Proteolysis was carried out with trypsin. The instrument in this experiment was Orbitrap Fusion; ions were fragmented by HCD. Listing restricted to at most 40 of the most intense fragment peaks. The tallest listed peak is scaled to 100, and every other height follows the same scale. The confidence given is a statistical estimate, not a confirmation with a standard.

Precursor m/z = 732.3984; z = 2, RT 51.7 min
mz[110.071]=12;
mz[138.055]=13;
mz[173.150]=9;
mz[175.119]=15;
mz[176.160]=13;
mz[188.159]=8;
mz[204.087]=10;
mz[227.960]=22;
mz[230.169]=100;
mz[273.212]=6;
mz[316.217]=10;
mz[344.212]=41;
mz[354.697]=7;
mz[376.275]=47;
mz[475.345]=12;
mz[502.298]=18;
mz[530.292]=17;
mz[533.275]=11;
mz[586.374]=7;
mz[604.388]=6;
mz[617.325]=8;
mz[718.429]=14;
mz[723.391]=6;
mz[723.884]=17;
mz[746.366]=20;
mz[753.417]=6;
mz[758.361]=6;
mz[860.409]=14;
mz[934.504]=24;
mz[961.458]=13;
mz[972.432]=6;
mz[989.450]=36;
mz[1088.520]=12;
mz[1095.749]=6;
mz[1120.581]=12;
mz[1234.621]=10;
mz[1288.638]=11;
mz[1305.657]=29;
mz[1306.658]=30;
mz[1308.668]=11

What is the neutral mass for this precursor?
That works out to 1462.782 Da: (m/z − 1.00728) × 2.

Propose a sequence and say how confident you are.
#1 (+229.16)-NWSENEVK(+229.16) - secure

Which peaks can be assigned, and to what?
230.169 whole tag, 376.275 y1, 344.212 b1, 989.450 b6, 934.504 y6, 746.366 b4, 502.298 a2, 723.884 precursor-17^2+, 530.292 b2, 718.429 y4, 860.409 b5, 961.458 a6, 1120.581 y7, 1088.520 b7, 475.345 y2, 316.217 a1, 617.325 b3, 586.374 y3-18, 972.432 b6-17, 723.391 precursor-18^2+, 604.388 y3

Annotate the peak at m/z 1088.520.
m/z 1088.520 represents b7, namely the first 7 residues (NWSENEV), charge 1+.